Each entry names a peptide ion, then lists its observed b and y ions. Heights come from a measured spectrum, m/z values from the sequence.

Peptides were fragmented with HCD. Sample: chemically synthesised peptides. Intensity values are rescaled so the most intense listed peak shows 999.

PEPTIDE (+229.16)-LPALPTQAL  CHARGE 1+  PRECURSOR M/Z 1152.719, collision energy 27
331.1976: 10 <y3>
343.2543: 280 <b1>
440.3070: 20 <b2>
511.3441: 170 <b3>
529.2980: 260 <y5>
624.4282: 999 <b4>
642.3821: 60 <y6>
721.4810: 20 <b5>
810.4720: 470 <y8>
822.5287: 50 <b6>
950.5872: 120 <b7>
1021.6243: 130 <b8>

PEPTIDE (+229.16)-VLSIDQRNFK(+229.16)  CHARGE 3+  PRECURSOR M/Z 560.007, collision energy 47
329.2386: 999 <b1>
376.2757: 699 <y1>
397.2477: 60 <y4++>
442.3227: 599 <b2>
461.2770: 859 <y5++>
518.7905: 30 <y6++>
521.3163: 30 <b7++>
523.3442: 370 <y2>
529.3547: 819 <b3>
618.8485: 20 <y8++>
637.3871: 360 <y3>
642.4388: 140 <b4>
675.3906: 60 <y9++>
757.4657: 460 <b5>
885.5243: 40 <b6>
921.5468: 40 <y5>
1349.7739: 30 <y9>

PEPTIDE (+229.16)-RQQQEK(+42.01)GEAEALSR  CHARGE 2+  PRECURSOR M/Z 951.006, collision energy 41
175.1190: 999 <y1>
262.1510: 260 <y2>
375.2350: 100 <y3>
386.2713: 330 <b1>
446.2722: 799 <y4>
514.3299: 80 <b2>
563.8120: 160 <b7++>
575.3148: 100 <y5>
628.3333: 999 <b8++>
642.3885: 90 <b3>
646.3519: 470 <y6>
663.8518: 549 <b9++>
728.3731: 929 <b10++>
763.8917: 300 <b11++>
820.4337: 80 <b12++>
832.4159: 240 <y8>
863.9497: 110 <b13++>
899.4896: 470 <b5>
1002.5214: 300 <y9>
1131.5641: 160 <y10>
1255.6592: 220 <b8>
1259.6227: 160 <y11>
1455.7389: 170 <b10>
1515.7397: 80 <y13>

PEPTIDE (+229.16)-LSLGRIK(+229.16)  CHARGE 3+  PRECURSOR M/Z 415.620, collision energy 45
343.2543: 679 <b1>
351.7448: 10 <y4++>
376.2757: 869 <y1>
378.7501: 70 <b5++>
408.2869: 20 <y5++>
430.2863: 999 <b2>
451.8029: 50 <y6++>
489.3598: 360 <y2>
543.3704: 190 <b3>
600.3918: 220 <b4>
702.4824: 20 <y4>
869.5770: 10 <b6>
902.5984: 30 <y6>

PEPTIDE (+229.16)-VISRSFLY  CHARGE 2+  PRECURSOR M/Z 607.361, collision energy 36
182.0812: 297 <y1>
295.1652: 234 <y2>
329.2386: 453 <b1>
343.2315: 375 <b4++>
386.7476: 265 <b5++>
442.3227: 312 <b2>
460.2818: 281 <b6++>
516.8238: 468 <b7++>
529.3547: 203 <b3>
685.3668: 78 <y5>
772.3988: 250 <y6>
885.4828: 999 <y7>
919.5563: 109 <b6>

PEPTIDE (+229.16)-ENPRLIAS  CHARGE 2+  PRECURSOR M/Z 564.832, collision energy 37
106.0499: 93 <y1>
177.0870: 128 <y2>
328.7081: 35 <y6++>
359.2128: 349 <b1>
363.7084: 837 <b4++>
420.2505: 209 <b5++>
473.2557: 999 <b2>
476.7925: 418 <b6++>
512.3110: 639 <b7++>
559.3562: 46 <y5>
570.3085: 35 <b3>
656.4090: 430 <y6>
770.4519: 534 <y7>
839.4937: 58 <b5>

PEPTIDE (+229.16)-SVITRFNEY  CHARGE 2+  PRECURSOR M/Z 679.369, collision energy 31
182.0812: 90 <y1>
311.1237: 40 <y2>
317.2022: 300 <b1>
393.7554: 360 <b5++>
416.2707: 420 <b2>
425.1667: 20 <y3>
467.2896: 60 <b6++>
524.3110: 250 <b7++>
529.3547: 729 <b3>
588.8323: 999 <b8++>
630.4024: 340 <b4>
728.3362: 80 <y5>
786.5035: 50 <b5>
829.3839: 210 <y6>
933.5719: 40 <b6>
942.4680: 370 <y7>
1041.5364: 410 <y8>
1047.6149: 30 <b7>

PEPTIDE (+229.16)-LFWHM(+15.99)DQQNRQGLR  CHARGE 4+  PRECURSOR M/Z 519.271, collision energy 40
175.1190: 428 <y1>
288.2030: 41 <y2>
315.1957: 20 <y5++>
343.2543: 744 <b1>
345.2245: 153 <y3>
372.2172: 31 <y6++>
407.2341: 112 <b4++>
436.2465: 51 <y7++>
466.8933: 20 <y11+++>
473.2831: 163 <y4>
480.7518: 10 <b5++>
490.3227: 999 <b2>
500.2758: 683 <y8++>
538.2653: 31 <b6++>
557.7892: 336 <y9++>
631.3069: 41 <y10++>
676.4020: 326 <b3>
813.4609: 41 <b4>
865.4252: 10 <b11++>

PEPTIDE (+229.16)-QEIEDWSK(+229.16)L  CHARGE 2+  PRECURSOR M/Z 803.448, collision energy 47
358.2288: 759 <b1>
487.2714: 999 <b2>
489.3598: 140 <y2>
576.3918: 180 <y3>
600.3555: 210 <b3>
729.3980: 150 <b4>
762.4711: 150 <y4>
844.4250: 500 <b5>
877.4981: 30 <y5>
1006.5406: 40 <y6>
1030.5043: 30 <b6>

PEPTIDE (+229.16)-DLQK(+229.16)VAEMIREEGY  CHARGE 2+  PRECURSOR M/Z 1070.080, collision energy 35
345.1971: 420 <b1>
458.2812: 170 <b2>
586.3398: 70 <b3>
621.8765: 140 <b7++>
687.3968: 260 <b8++>
743.9388: 170 <b9++>
821.9894: 180 <b10++>
886.5107: 110 <b11++>
897.4135: 240 <y7>
897.9847: 999 <y13++>
943.5977: 130 <b4>
951.0320: 330 <b12++>
979.5427: 190 <b13++>
1042.6661: 120 <b5>
1097.4932: 210 <y9>
1196.5616: 150 <y10>
1242.7458: 110 <b7>
1373.7863: 100 <b8>
1553.8195: 100 <y11>
1794.9622: 120 <y13>

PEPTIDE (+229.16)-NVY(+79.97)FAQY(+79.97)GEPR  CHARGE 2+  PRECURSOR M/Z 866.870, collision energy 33
175.1190: 170 <y1>
272.1717: 999 <y2>
344.2131: 320 <b1>
401.2143: 40 <y3>
443.2816: 210 <b2>
458.2358: 90 <y4>
686.3112: 160 <b3>
701.2654: 70 <y5>
833.3796: 90 <b4>
900.3611: 100 <y7>
904.4167: 110 <b5>
1032.4753: 110 <b6>
1047.4296: 90 <y8>
1275.5050: 50 <b7>
1290.4592: 60 <y9>
1389.5276: 50 <y10>
1461.5691: 170 <b9>
1558.6218: 40 <b10>